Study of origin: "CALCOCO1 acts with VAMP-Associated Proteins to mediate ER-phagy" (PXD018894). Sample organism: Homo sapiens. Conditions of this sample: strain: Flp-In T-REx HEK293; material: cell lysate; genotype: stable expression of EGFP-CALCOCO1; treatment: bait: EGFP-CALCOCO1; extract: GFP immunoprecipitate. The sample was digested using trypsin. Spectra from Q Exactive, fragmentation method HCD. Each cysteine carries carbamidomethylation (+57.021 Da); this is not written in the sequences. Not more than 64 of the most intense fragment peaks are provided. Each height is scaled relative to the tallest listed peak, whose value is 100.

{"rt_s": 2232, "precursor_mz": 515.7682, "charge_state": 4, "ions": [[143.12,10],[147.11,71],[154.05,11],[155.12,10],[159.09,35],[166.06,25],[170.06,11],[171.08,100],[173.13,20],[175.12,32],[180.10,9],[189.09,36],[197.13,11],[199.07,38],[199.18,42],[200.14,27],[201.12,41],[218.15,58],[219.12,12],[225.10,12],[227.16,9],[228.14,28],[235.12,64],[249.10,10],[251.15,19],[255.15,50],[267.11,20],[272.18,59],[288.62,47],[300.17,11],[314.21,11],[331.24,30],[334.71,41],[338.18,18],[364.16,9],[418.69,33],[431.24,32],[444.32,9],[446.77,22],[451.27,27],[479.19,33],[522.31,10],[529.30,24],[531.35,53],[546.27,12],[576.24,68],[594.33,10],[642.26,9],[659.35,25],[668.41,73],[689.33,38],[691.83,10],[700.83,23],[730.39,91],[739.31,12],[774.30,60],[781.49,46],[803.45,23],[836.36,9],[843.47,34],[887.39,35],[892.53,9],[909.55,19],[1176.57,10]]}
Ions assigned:
147.11 → y1 +K
218.15 → y2 +A
331.24 → y3 +L
444.32 → y4 +I
531.35 → y5 +S
668.41 → y6 +H
334.71 → y6^2
781.49 → y7 +I
909.55 → y8 +Q
201.12 → y2-17
314.21 → y3-17
892.53 → y8-17
446.77 → y8-17^2
199.07 → b2-18
774.30 → b7-18
887.39 → b8-18
189.09 → a2
338.18 → int. IHS
364.16 → int. PHE
451.27 → int. IHSI
479.19 → int. PHED
576.24 → int. PPHED
689.33 → int. PPHEDL
739.31 → int. PHEDLM(+15.99)
Candidates:
1. ESPPHEDLM(+15.99)VQIHSILAK 0.90
PTMs: oxidation on M9 | Bond coverage: 8 of 17 | Measured neutral mass: 2059.044 Da | Order not fixed by the main ion series: E1-V10